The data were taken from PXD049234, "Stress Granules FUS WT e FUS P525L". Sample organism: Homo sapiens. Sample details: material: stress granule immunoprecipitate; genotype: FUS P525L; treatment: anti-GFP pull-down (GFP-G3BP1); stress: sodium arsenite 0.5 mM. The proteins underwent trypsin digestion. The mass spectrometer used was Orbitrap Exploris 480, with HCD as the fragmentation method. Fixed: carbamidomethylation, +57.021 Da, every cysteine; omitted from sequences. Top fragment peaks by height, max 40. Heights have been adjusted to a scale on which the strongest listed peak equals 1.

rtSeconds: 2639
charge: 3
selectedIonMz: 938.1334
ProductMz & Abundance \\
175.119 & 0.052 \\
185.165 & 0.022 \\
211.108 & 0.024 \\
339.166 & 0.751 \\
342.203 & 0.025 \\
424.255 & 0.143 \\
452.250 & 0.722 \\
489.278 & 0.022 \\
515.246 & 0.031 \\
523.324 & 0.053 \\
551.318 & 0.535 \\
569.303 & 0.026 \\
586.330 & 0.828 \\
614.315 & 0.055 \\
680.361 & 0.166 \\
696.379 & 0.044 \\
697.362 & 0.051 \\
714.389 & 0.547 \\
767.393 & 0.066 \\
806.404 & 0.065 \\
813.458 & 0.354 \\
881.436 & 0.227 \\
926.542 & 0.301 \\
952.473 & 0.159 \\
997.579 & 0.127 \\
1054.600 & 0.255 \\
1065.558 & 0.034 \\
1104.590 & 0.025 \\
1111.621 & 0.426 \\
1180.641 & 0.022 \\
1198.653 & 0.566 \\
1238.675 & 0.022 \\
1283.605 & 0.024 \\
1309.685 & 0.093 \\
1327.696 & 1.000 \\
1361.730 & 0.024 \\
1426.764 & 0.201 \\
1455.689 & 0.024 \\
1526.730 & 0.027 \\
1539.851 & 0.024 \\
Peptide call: TPQSAEEAFLLVATAYETLKDEETR, 60%
Measured neutral mass: 2811.378 Da
Fragment ions: 175.119 [y(1)+], 1283.605 [y(10)+], 1455.689 [y(12)+], 1526.730 [y(13)+]